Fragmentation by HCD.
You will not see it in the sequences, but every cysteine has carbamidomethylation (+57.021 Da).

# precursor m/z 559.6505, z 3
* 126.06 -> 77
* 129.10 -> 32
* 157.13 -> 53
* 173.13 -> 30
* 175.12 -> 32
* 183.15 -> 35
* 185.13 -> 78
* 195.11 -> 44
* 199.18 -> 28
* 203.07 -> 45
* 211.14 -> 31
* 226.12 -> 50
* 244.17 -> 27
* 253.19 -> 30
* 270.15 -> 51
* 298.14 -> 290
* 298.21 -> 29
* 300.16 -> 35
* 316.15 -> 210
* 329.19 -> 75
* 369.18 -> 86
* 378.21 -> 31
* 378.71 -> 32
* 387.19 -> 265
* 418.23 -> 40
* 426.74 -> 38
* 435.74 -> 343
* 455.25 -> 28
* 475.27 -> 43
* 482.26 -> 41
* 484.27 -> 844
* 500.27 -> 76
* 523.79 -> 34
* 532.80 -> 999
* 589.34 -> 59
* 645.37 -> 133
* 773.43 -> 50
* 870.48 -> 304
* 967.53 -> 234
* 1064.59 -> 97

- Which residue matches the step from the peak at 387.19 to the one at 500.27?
  A difference of 113.08 is observed; it matches leucine or isoleucine (L/I), residue mass 113.08.

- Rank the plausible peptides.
  * DSIAIIPPPQSTKPGR (confidence 0.99)

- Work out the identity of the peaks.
  y1 +R (175.12), y3 +PG (329.19), y6 +STK (645.37), y7 +Q (773.43), y8 +P (870.48), y8++ (435.74), y9 +P (967.53), y9++ (484.27), y10 +P (1064.59), y10++ (532.80), y11++ +I (589.34), b2 +DS (203.07), b3 +I (316.15), b4 +A (387.19), b5 +I (500.27), y7-H2O++ (378.21), y7-NH3++ (378.71), y8-H2O++ (426.74), y9-H2O++ (475.27), y10-H2O++ (523.79), b3-H2O (298.14), b4-H2O (369.18), b5-H2O (482.26), internal IA-CO (157.13), internal IP-CO (183.15), internal IA (185.13), internal PP (195.11), internal IP (211.14), internal PQ (226.12), internal IAI (298.21)

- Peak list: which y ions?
  y1, y3, y6, y7, y8, y9, y10 and y11.

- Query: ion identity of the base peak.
  m/z 532.80 is labelled y10++, which refers to the last 10 residues (PPPQSTKPGR), charge 2+.

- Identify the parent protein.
  Disabled homolog 2 (DAB2, P98082), residues 426 to 441.